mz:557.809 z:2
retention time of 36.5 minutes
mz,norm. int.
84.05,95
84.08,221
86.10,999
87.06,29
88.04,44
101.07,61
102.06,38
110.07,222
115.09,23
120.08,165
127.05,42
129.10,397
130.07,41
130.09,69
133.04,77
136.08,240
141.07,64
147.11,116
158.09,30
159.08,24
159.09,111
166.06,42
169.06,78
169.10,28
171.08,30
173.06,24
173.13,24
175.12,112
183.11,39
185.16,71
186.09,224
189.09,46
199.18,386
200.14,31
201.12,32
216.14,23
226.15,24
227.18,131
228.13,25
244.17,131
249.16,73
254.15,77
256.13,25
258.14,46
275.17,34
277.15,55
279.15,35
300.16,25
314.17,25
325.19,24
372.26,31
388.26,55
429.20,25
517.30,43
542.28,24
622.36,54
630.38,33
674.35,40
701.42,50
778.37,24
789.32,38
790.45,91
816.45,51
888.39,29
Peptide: ANLDALELQK
Probability: 0.99
Mods: none; Elemental formula: C48H83N13O17; Calculated mass: 1113.6030 Da; Bonds covered: 8 of 9; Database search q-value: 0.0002; From protein: Calx-beta domain-containing protein (RRG08_044589, A0AAE0ZTR9); Residues: 621-630; Observed mass: 1113.603 Da; Stretches of unproven order: A1-N2
Ion assignments: 147.11 y1; 275.17 y2; 388.26 y3; 517.30 y4; 630.38 y5; 701.42 y6; 816.45 y7; 186.09 b2; 129.10 y1-H2O; 130.09 y1-NH3; 258.14 y2-NH3; 169.06 b2-NH3; 158.09 a2; 300.16 internal LDA; 314.17 internal ALE; 429.20 internal DALE; 84.05 imm. E-H2O; 84.08 imm. K-NH3; 86.10 imm. L/I; 87.06 imm. N; 88.04 imm. D; 101.07 imm. Q; 102.06 imm. E

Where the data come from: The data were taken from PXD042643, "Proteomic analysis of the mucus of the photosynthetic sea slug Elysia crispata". The sample originates from Elysia crispata. Conditions of this sample: material: mucus; time: adult. The digest was prepared with trypsin. Fragment spectra were generated by HCD and measured on Q Exactive.